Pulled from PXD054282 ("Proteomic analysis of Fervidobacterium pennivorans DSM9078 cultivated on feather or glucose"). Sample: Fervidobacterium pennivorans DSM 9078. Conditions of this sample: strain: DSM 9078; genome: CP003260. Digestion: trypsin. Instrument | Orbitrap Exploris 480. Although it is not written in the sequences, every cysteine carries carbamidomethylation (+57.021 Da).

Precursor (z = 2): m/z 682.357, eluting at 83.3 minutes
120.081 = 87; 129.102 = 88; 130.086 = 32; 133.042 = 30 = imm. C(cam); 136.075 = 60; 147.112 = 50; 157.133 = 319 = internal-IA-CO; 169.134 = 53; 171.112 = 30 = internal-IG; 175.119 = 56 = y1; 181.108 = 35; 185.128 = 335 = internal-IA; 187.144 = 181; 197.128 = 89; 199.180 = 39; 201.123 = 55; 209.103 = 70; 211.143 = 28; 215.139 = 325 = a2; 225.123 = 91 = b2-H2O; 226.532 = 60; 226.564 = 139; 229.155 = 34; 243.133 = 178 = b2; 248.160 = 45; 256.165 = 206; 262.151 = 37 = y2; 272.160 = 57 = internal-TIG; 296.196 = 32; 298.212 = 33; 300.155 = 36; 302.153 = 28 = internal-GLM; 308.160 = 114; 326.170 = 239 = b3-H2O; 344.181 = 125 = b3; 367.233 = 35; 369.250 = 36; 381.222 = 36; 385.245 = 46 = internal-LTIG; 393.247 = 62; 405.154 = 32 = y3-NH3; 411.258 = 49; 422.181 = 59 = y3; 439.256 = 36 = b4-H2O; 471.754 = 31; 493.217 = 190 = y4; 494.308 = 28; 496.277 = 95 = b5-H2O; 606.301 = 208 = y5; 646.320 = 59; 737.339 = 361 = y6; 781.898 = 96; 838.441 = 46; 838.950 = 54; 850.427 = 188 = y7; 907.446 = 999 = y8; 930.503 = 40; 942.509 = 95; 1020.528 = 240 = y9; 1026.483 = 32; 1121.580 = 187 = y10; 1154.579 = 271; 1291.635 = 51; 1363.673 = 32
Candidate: ELTIGLMIACSR
Certainty: 99%
PTMs: only the fixed ones
Monoisotopic mass: 1362.6999 Da
Order not shown by the fragments: E1-L2